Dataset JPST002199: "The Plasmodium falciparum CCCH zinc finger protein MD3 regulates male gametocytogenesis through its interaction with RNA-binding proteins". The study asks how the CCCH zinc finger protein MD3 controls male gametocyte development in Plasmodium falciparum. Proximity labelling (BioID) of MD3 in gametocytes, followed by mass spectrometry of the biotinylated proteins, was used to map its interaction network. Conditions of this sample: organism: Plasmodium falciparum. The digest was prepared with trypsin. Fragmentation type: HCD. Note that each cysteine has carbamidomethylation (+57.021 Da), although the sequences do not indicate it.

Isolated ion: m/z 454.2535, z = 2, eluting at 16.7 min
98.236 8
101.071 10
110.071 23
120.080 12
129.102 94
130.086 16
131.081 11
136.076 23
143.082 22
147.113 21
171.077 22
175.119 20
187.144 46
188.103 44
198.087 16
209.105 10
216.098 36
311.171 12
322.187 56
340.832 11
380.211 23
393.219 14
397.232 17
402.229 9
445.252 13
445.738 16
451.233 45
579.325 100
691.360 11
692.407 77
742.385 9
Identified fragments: {"579.325": "y4", "692.407": "y5", "322.187": "y2", "451.233": "y3", "188.103": "a2", "216.098": "b2", "175.119": "y1", "397.232": "y6++", "445.738": "parent-NH3++", "198.087": "b2-H2O", "445.252": "parent-H2O++", "120.080": "imm. F", "311.171": "b3-H2O"}
Leading candidate: NTIKEFR
Confidence: 0.99
Formula: C40H66N12O12; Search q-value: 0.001